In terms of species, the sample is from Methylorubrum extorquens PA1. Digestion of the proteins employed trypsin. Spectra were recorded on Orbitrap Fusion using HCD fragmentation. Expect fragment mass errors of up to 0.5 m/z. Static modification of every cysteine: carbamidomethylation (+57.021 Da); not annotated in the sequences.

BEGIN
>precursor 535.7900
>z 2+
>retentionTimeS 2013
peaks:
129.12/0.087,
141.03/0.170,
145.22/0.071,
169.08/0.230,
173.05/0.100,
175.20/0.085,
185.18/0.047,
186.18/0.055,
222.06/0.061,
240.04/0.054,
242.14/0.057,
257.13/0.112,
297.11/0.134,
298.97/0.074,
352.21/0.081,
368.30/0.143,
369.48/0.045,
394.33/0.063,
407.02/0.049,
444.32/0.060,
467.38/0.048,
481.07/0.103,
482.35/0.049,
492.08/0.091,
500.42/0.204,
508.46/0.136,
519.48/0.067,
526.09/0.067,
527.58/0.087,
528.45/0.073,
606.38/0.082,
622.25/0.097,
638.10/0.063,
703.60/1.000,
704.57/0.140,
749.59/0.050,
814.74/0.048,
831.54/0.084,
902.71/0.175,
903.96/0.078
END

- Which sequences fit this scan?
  {"APAQPNAFVR": "99%"}

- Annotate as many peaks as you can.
  703.60 y6, 169.08 b2, 500.42 y9++, 902.71 y8, 141.03 a2, 368.30 b4, 704.57 y6 13C, 257.13 y2-NH3, 175.20 y1, 831.54 y7, 606.38 y5, 352.21 y6++, 222.06 b3-H2O, 240.04 b3, 369.48 b4 13C

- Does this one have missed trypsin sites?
  No, none.